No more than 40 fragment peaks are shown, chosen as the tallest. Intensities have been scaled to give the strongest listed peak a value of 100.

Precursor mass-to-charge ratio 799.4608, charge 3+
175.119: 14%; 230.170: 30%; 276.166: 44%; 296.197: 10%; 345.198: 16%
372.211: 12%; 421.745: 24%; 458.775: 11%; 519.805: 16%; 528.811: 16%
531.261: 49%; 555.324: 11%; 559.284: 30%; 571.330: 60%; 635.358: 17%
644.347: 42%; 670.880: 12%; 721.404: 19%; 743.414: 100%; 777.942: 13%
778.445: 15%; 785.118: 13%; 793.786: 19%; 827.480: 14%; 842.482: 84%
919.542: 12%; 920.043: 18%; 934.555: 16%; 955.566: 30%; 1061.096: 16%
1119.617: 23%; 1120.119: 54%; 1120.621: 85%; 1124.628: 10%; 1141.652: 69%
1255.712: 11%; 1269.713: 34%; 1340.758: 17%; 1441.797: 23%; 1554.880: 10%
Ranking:
1. [TMT6plex]-DADLVVITAGAPQK[TMT6plex]PGETR (0.99)
Mods: a TMT 6/10/11-plex tag on the N-terminus and a TMT 6/10/11-plex tag on K14
Elemental formula: C99[13C]8H180N26[15N]2O33
Calculated monoisotopic mass: 2395.3477 Da
Intensity explained: 75%
Backbone bonds with an ion: 13 of 18
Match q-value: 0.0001
Residues the ladder does not order: A2-D3, G10-A11, P12-Q13, P15-E17
Explained peaks:
743.41	b5+
842.48	b6+
1141.65	y8+
571.33	y8++
531.26	b3+
276.17	y2+
644.35	b4+
1269.71	y10+
955.57	b7+
230.17	cleaved tag
559.28	y5+
1441.80	y12+
721.40	y12++
793.79	prec-NH3+++
920.04	b14++ iso1
635.36	y10++
1340.76	y11+
345.20	b1+
1061.10	b17++
778.45	y13++ iso1
827.48	y14++
175.12	y1+
777.94	y13++
670.88	y11++
919.54	b14++
1255.71	b11+
458.78	y6++
1124.63	y8-NH3+
1554.88	y13+

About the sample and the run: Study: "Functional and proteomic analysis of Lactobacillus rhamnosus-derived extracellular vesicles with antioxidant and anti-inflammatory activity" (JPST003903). The sample derives from Lacticaseibacillus rhamnosus. Sample details: strain: BS-Pro-8 (KCTC 15876BP); material: bacterial vesicles (extracellular vesicles and cell-derived vesicles, pooled); method: TMT 6-plex, nano-LC C18, Orbitrap Exploris 480; tmt channels: extracellular vesicles and cell-derived vesicles. The sample was digested using trypsin. Method used for fragmentation: HCD.